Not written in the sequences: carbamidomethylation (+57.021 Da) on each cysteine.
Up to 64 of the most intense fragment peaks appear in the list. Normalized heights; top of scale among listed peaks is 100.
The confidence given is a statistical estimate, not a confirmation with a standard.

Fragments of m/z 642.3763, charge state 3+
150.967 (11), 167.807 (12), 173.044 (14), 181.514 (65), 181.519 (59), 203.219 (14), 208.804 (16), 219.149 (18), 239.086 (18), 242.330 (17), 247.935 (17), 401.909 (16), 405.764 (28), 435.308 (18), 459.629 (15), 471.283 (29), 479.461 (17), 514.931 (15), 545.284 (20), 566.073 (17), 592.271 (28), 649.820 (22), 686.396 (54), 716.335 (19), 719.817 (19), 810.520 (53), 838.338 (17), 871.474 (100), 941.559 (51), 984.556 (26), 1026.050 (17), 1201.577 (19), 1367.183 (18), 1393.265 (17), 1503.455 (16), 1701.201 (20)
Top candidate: LRLSVLQMIGQGNVQLR, 90%
Theoretical neutral mass: 1924.1040 Da
Error: +1.6 ppm
Cleavages seen: 4 of 16
Protein: VWFA domain-containing protein (CHLRE_09g401900v5, A0A2K3DCR6)
Observed mass: 1924.107 Da
Residues whose order the peaks leave open: L1-Q7, G10-Q11, G12-R17
Fragment annotation: 405.764 -> b7 2+; 471.283 -> b8 2+; 686.396 -> y6; 810.520 -> b7; 871.474 -> y8; 941.559 -> b8; 984.556 -> y9

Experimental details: The material is from Chlamydomonas reinhardtii. Recorded for this sample: strain: CC-4422 (dhc1b-3, mt+); genotype: dhc1b-3 temperature-sensitive dynein-2 heavy chain mutant; material: cilia; treatment: 34 °C for 10 hours, in situ DSSO cross-linking; medium: Tris-acetate-phosphate (TAP); extract: DSSO cross-linked peptides, size exclusion chromatography fraction; fraction: SEC C4. Enzyme: trypsin. MS instrument: Orbitrap Eclipse.